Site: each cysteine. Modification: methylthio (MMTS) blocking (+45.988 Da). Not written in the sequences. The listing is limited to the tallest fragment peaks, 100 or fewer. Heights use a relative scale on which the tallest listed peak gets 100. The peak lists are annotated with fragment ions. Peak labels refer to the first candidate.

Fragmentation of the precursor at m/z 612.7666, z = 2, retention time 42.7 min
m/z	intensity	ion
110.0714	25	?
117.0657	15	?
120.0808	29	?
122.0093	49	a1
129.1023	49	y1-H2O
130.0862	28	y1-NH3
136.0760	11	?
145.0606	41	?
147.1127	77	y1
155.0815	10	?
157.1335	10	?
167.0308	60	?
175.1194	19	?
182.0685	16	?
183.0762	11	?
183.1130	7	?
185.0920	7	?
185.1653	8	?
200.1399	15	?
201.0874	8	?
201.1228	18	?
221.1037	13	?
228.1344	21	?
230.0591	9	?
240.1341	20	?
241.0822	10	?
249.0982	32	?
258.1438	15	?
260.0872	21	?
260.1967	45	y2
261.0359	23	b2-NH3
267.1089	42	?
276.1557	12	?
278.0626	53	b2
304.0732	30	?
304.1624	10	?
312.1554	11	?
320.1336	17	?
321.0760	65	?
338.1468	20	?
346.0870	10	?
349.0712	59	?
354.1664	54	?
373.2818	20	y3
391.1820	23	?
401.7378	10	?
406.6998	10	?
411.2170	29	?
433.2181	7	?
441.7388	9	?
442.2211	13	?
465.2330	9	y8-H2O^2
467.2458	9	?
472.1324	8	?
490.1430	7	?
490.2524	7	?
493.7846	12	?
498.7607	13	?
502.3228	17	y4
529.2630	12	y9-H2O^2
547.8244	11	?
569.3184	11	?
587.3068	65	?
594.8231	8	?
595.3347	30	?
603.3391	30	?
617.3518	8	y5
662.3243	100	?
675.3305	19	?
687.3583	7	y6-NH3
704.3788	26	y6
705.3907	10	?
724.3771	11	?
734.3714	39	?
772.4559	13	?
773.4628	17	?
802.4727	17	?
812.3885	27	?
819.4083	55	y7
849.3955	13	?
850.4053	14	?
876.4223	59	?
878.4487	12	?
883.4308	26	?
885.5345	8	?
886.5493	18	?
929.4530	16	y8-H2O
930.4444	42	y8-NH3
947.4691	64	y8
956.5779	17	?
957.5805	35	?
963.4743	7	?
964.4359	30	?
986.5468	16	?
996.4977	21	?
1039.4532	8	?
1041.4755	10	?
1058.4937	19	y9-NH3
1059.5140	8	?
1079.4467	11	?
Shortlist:
- CQQDSDELLK (prob. 0.99)
Mods: only the fixed ones | Monoisotopic mass: 1223.5162 Da | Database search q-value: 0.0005 | Residues the ladder does not order: C1-Q2
Likely also present: AGVLAHLEEER (2+), giving y1 175.1194, b3 228.1344, y2 304.1624, y5 675.3305, y6 812.3885, y7 883.4308

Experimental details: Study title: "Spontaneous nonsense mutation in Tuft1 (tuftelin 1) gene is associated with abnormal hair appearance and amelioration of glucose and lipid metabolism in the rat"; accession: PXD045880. Organism: Rattus norvegicus. The study asks how a spontaneous nonsense mutation in the Tuft1 gene, found in the BXH6 recombinant inbred rat strain, affects glucose and lipid metabolism. Liver proteomes of four wild-type and four Tuft1 mutant BXH6 rats were compared by label-free DDA proteomics. Sample details: strain: BXH6 recombinant inbred; material: liver; genotype: Tuft1 nonsense mutant. Proteins were cut into peptides with trypsin. The instrument in this experiment was Orbitrap Exploris 480; ions were fragmented by HCD.